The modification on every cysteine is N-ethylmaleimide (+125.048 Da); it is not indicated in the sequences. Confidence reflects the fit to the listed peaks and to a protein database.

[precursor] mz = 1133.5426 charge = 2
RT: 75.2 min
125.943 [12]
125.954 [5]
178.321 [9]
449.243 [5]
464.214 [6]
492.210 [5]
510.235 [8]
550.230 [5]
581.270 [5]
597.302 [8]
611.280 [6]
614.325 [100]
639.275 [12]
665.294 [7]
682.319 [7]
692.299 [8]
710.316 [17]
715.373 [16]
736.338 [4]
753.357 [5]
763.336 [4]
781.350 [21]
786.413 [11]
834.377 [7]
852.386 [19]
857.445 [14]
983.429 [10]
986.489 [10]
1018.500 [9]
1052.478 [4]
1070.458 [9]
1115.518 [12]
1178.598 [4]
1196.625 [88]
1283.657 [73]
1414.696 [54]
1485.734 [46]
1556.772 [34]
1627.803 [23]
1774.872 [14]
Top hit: AAEGYFAAAMSPIEAATPPSSAR
P(correct): 0.99
Theoretical neutral mass: 2265.0736 Da
Mass error: -1.3 ppm
Explained intensity: 88%
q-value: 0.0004
Species: Rhodotorula toruloides
Precursor neutral mass: 2265.071 Da
Order not shown by the fragments: A1-Y5, P12-I13, P18-R23
Peak identities: {"464.214": "a5", "492.210": "b5", "597.302": "y6-NH3", "611.280": "a6", "614.325": "y6", "639.275": "b6", "682.319": "a7", "692.299": "b7-H2O", "710.316": "b7", "715.373": "y7", "753.357": "a8", "763.336": "b8-H2O", "781.350": "b8", "786.413": "y8", "834.377": "b9-H2O", "852.386": "b9", "857.445": "y9", "983.429": "b10", "986.489": "y10", "1070.458": "b11", "1196.625": "y12", "1283.657": "y13", "1414.696": "y14", "1485.734": "y15", "1556.772": "y16", "1627.803": "y17", "1774.872": "y18"}

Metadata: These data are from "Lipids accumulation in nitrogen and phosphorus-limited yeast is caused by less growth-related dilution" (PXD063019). Organisms in this study: Yarrowia lipolytica and Rhodotorula toruloides. Experimental condition: strain: IFO0880; material: cells; method: label-free data-dependent acquisition, Orbitrap Fusion Lumos. Digest: trypsin. Fragmentation was done with HCD.